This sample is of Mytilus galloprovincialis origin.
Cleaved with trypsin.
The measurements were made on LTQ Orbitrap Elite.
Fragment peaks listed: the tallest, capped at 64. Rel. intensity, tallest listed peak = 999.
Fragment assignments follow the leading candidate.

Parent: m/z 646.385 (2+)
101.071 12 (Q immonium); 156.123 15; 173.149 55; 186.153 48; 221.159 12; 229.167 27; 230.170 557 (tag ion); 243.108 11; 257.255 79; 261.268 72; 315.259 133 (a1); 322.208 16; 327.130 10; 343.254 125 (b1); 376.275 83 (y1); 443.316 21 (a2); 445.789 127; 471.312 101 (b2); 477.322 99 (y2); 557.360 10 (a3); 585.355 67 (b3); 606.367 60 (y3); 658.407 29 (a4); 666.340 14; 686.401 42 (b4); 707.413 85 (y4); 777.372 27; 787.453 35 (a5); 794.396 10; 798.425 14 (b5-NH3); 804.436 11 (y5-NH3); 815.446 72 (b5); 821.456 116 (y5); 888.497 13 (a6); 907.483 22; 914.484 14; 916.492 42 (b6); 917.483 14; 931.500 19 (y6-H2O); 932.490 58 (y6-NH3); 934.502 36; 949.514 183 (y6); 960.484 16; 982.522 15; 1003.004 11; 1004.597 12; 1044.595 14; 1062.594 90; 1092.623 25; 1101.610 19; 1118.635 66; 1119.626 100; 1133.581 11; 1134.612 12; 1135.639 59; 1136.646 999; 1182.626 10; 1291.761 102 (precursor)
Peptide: (tmt)-LQNTQ(deam)TK(tmt)
Probability correct: 99%
Formula: C50[13C]8H100N12[15N]2O18
Monoisotopic mass: 1290.7549 Da
Matched intensity: 50%
Bond coverage: 6 of 6